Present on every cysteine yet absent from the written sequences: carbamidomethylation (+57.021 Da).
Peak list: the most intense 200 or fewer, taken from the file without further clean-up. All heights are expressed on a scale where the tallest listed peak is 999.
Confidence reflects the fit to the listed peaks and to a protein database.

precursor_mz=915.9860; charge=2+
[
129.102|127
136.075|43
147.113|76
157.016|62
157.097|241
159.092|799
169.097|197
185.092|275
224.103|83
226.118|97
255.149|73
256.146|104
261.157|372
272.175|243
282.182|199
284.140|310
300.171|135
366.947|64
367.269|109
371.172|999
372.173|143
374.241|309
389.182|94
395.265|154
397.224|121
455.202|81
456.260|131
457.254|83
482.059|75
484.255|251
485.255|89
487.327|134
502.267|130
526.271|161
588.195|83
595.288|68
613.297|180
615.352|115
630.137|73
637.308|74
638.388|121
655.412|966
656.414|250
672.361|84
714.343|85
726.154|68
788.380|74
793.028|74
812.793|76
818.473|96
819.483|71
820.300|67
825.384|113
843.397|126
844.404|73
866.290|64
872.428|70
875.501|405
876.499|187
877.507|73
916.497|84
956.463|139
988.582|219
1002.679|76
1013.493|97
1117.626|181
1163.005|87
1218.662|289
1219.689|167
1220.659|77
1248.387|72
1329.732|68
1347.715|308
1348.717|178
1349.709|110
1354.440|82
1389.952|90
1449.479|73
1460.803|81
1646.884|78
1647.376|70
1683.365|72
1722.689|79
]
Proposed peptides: {"SPWIETEIGYPAIINK": "99%"}
Modifications: none
Formula: C86H131N19O25
Calculated mass: 1829.9564 Da
Mass error: +0.6 ppm
Explained intensity: 77%
Cleavages seen: 13 of 15
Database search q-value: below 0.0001
Taxon: Mus musculus
Neutral mass: 1829.957 Da
Interpreted peaks: 371.172 = b(3), 655.412 = y(6), 159.092 = imm W, 875.501 = y(8), 261.157 = y(2), 284.140 = PW internal, 374.241 = y(3), 1347.715 = y(12), 1218.662 = y(11), 185.092 = b(2), 484.255 = b(4), 656.414 = y(6) iso1, 272.175 = WI-CO internal, 157.097 = a(2), 988.582 = y(9), 282.182 = PAI internal, 169.097 = PA internal, 876.499 = y(8) iso1, 1117.626 = y(10), 613.297 = b(5), 1348.717 = y(12) iso1, 395.265 = PAII internal, 372.173 = b(3) iso1, 956.463 = b(8), 300.171 = WI internal, 487.327 = y(4), 456.260 = a(4), 129.102 = y(1)-H2O, 843.397 = b(7), 397.224 = PWI internal, 638.388 = y(6)-NH3, 825.384 = b(7)-H2O, 1349.709 = y(12) iso2, 256.146 = PW-CO internal, 1013.493 = b(9), 818.473 = y(7), 389.182 = GYPA internal, 485.255 = b(4) iso1, 714.343 = b(6), 1460.803 = y(13), 1646.884 = y(14), 147.113 = y(1), 844.404 = b(7) iso1, 877.507 = y(8) iso2, 819.483 = y(7) iso1, 595.288 = b(5)-H2O, 136.075 = imm Y

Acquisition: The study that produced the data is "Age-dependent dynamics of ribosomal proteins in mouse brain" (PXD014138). Sampled organism(s): Mus musculus. The proteins had been digested by trypsin. The mass spectrometer used for acquisition was Orbitrap Fusion.